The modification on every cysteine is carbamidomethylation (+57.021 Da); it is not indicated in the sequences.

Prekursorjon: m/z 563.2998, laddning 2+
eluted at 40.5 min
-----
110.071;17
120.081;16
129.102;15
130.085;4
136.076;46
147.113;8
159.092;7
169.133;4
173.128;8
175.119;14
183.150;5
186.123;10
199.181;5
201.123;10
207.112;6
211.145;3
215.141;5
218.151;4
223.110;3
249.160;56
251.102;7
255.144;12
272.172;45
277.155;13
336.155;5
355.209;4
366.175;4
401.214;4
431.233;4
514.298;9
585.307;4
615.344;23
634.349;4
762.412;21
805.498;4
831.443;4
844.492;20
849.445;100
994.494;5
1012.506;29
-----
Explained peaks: y(1) (175.119); y(2) (272.172); y(3) (401.214); y(4) (514.298); y(5) (615.344); y(6) (762.412); y(7) (849.445); y(8) (1012.506); b(2) (277.155); y(2)-NH3 (255.144); y(7)-H2O (831.443); y(8)-H2O (994.494); a(2) (249.160); internal TL (215.141); internal YS (251.102); internal SFT (336.155); imm F (120.081); imm Y (136.076)
Plausible peptides:
1. IYSFTLEPR: 0.99
Modified residues: none | Elemental formula: C53H80N12O15 | Precursor error: -1.4 ppm | Explained intensity: 73% | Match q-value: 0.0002 | Protein's organism: Bos taurus | Order taken from the database: none

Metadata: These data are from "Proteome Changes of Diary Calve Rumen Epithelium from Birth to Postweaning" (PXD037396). The sample analysed here came from Bos taurus. Conditions of this sample: strain: Holstein; material: rumen epithelium. The proteins had been digested by trypsin. Spectra were acquired by HCD fragmentation; the instrument was Q Exactive HF.